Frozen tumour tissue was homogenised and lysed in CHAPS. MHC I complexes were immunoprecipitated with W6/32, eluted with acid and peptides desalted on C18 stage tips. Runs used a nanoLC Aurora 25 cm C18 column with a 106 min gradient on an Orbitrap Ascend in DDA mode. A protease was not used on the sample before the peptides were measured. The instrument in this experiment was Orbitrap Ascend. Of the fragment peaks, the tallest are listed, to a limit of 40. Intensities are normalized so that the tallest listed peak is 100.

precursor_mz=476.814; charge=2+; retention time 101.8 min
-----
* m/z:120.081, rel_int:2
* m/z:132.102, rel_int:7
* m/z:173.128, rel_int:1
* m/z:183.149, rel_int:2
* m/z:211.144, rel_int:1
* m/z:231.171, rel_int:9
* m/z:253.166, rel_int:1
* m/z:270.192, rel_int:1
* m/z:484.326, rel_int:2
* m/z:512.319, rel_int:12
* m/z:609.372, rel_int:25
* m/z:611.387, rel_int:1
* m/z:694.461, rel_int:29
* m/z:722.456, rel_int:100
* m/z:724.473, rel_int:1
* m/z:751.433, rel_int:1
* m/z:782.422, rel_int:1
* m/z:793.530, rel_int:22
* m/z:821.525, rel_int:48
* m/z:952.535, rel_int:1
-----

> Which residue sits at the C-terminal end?
L/I (leucine or isoleucine).

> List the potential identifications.
LRLEPLVL
Conf.: 0.99

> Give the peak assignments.
  722.456 b6
  821.525 b7
  694.461 a6
  609.372 b5
  793.530 a7
  512.319 b4
  231.171 y2
  132.102 y1
  183.149 PL-CO internal
  484.326 a4
  211.144 PL internal
  253.166 b2-NH3
  270.192 b2

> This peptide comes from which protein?
Leukocyte receptor cluster member 8 (LENG8, Q96PV6), residues 524 to 531.

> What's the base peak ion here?
Assignment for m/z 722.456: b6, i.e. the first 6 residues (LRLEPL), charge 1+.

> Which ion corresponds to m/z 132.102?
That's y1 at m/z 132.102, in other words the last residue (L), charge 1+.